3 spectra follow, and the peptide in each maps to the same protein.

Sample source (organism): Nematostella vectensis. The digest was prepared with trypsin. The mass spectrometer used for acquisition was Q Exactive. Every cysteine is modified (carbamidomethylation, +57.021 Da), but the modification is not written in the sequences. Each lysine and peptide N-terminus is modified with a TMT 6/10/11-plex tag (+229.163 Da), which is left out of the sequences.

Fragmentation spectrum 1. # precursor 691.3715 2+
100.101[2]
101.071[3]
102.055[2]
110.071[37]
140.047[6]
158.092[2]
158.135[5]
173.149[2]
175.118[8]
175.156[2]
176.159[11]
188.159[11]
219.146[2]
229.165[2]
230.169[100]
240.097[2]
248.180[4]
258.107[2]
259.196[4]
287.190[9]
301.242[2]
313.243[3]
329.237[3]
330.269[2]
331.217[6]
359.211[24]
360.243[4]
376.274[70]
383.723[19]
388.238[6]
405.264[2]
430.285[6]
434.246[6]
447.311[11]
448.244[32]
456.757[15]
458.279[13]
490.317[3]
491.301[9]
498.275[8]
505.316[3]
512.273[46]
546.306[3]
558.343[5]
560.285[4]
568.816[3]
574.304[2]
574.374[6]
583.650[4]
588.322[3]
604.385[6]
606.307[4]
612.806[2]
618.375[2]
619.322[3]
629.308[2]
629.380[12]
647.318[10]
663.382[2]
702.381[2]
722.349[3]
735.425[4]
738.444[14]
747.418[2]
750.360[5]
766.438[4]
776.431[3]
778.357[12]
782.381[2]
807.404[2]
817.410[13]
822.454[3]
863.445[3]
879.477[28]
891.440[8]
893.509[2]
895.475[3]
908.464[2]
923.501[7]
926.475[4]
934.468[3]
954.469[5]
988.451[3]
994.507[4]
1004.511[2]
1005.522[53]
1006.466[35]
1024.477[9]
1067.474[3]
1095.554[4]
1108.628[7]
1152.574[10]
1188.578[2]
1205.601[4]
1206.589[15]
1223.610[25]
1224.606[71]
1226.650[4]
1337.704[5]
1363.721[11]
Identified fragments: y1 = 376.274, y2 = 491.301, y3 = 604.385, y4 = 735.425, y5 = 822.454, y6 = 879.477, y7 = 994.507, y8 = 1095.554, b1 = 287.190, b2 = 388.238, b4 = 560.285, b5 = 647.318, b6 = 778.357, b7 = 891.440, b8 = 1006.466, y4-18(2+) = 359.211, b5-18 = 629.308, b8-18 = 988.451, a1 = 259.196, a2 = 360.243, a5 = 619.322, a6 = 750.360, a7 = 863.445, cleaved tag = 230.169
Assignment: GTDGSMLDK
Estimated confidence: 99%

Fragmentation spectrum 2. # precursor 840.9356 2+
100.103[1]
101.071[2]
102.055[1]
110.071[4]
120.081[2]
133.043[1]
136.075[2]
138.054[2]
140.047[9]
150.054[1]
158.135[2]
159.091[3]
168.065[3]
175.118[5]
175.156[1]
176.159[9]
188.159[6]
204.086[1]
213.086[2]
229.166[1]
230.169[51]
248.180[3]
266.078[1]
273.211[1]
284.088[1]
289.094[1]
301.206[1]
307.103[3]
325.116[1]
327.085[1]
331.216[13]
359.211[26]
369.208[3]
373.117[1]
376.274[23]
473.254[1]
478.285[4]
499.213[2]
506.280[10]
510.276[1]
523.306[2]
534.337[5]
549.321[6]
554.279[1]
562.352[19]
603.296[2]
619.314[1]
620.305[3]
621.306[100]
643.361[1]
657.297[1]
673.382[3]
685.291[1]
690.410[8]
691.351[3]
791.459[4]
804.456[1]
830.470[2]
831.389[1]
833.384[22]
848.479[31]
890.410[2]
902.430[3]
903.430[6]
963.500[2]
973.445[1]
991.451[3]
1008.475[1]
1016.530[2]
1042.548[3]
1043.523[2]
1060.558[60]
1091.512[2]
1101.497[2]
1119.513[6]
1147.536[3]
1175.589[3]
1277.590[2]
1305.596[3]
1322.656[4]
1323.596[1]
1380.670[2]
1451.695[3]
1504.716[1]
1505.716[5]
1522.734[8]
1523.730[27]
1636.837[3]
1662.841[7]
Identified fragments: y1 = 376.274, y2 = 562.352, y3 = 690.410, y4 = 791.459, y5 = 848.479, y6 = 963.500, y7 = 1060.558, y8 = 1175.589, y9 = 1322.656, b1 = 359.211, b2 = 506.280, b3 = 621.306, b5 = 833.384, b6 = 890.410, b7 = 991.451, b8 = 1119.513, b9 = 1305.596, y3-17 = 673.382, y5-18 = 830.470, y6-18(2+) = 473.254, y7-18 = 1042.548, y7-17 = 1043.523, b3-18 = 603.296, b7-18 = 973.445, b8-18 = 1101.497, a1 = 331.216, a2 = 478.285, a8 = 1091.512, a9 = 1277.590, int DP = 213.086, int PDGTQ = 499.213, int PDGTQW = 685.291, immonium Q = 101.071, immonium E = 102.055, immonium F = 120.081, immonium W = 159.091, cleaved tag = 230.169
Assignment: EFDPDGTQWK
Estimated confidence: 99%

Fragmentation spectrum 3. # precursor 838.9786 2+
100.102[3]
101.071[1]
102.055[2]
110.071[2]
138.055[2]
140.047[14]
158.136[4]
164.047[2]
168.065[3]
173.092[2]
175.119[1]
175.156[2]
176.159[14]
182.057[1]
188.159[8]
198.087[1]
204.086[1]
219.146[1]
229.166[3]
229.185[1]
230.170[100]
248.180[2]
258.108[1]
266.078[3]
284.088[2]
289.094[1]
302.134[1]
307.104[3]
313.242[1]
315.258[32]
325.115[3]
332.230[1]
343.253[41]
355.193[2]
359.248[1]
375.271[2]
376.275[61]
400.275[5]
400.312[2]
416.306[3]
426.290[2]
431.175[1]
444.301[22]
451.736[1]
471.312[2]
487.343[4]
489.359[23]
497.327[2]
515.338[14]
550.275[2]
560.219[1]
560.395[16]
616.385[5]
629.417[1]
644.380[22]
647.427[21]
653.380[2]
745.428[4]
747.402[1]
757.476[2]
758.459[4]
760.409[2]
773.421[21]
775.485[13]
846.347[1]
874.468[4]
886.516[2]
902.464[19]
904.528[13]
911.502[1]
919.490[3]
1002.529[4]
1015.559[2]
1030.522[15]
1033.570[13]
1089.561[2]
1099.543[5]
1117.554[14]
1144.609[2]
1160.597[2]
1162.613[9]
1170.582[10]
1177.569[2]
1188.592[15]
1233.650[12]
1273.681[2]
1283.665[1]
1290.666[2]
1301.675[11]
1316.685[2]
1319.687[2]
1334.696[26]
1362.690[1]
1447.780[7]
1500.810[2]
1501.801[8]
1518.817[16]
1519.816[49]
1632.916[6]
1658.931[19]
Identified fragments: y1 = 376.275, y2 = 489.359, y3 = 560.395, y4 = 647.427, y5 = 775.485, y6 = 904.528, y7 = 1033.570, y8 = 1162.613, y9 = 1233.650, y10 = 1334.696, b1 = 343.253, b2 = 444.301, b3 = 515.338, b4 = 644.380, b5 = 773.421, b6 = 902.464, b7 = 1030.522, b8 = 1117.554, b9 = 1188.592, b10 = 1301.675, y1-17 = 359.248, y4-18 = 629.417, y5-18 = 757.476, y5-17 = 758.459, y6-18 = 886.516, y7-18 = 1015.559, y8-18 = 1144.609, y10-18 = 1316.685, b2-18 = 426.290, b3-18 = 497.327, b8-18 = 1099.543, b9-18 = 1170.582, b10-18 = 1283.665, a1 = 315.258, a2 = 416.306, a3 = 487.343, a4 = 616.385, a5 = 745.428, a6 = 874.468, a7 = 1002.529, a8 = 1089.561, a9 = 1160.597, a10 = 1273.681, int TA = 173.092, int EQ = 258.108, int TAE = 302.134, int TAEE = 431.175, immonium Q = 101.071, immonium E = 102.055, cleaved tag = 230.170
Assignment: ITAEEEQSAIK
Estimated confidence: 99%

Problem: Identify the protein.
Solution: Myosin VIIa (NEMVEDRAFT_v1g162932, A7RUQ0).